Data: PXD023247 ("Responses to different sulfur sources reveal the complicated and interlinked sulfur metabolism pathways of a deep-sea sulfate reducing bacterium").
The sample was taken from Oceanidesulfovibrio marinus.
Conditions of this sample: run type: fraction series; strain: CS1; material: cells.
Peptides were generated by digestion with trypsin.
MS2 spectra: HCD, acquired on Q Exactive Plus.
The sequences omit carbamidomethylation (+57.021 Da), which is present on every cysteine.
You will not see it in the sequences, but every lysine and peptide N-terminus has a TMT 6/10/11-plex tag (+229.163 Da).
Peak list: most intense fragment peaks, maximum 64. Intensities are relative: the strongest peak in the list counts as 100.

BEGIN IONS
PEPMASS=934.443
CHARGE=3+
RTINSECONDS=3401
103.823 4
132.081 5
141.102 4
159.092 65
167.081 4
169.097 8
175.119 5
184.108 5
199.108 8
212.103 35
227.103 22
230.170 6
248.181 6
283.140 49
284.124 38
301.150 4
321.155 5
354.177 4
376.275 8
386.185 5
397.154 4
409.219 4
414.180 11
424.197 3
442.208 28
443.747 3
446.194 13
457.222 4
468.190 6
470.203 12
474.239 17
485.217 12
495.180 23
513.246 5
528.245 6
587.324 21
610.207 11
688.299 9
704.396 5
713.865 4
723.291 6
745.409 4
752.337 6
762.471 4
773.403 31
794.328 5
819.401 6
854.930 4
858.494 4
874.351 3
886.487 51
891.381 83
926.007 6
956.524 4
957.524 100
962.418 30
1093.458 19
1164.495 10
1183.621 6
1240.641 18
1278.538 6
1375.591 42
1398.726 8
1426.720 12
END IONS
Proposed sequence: EDIWLAPEGWPNAMAPALDCCR (very high)
Chemical formula: C120[13C]4H186N31[15N]O36S3
Explained intensity: 85%
Bond coverage: 18 of 21
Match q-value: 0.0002
Protein's organism: Oceanidesulfovibrio marinus
Residues whose order the peaks leave open: E1-D2, P7-E8
Fragment assignments: 141.102 -> internal-AP-CO, 159.092 -> imm(W), 169.097 -> internal-AP, 175.119 -> y1, 184.108 -> internal-PN-CO, 199.108 -> internal-PE-CO, 212.103 -> internal-PN, 227.103 -> internal-PE, 230.170 -> cleaved tag, 283.140 -> internal-PNA, 284.124 -> internal-PEG, 414.180 -> internal-PNAM, 446.194 -> y7²⁺, 470.203 -> internal-PEGW, 474.239 -> b2, 485.217 -> internal-PNAMA, 495.180 -> y3, 587.324 -> b3, 610.207 -> y4, 688.299 -> y12²⁺, 723.291 -> y5, 745.409 -> a4, 773.403 -> b4, 794.328 -> y6, 858.494 -> a5, 874.351 -> y7-NH3, 886.487 -> b5, 891.381 -> y7, 957.524 -> b6, 962.418 -> y8, 1093.458 -> y9, 1164.495 -> y10, 1183.621 -> b8, 1240.641 -> b9, 1278.538 -> y11, 1375.591 -> y12, 1398.726 -> a10, 1426.720 -> b10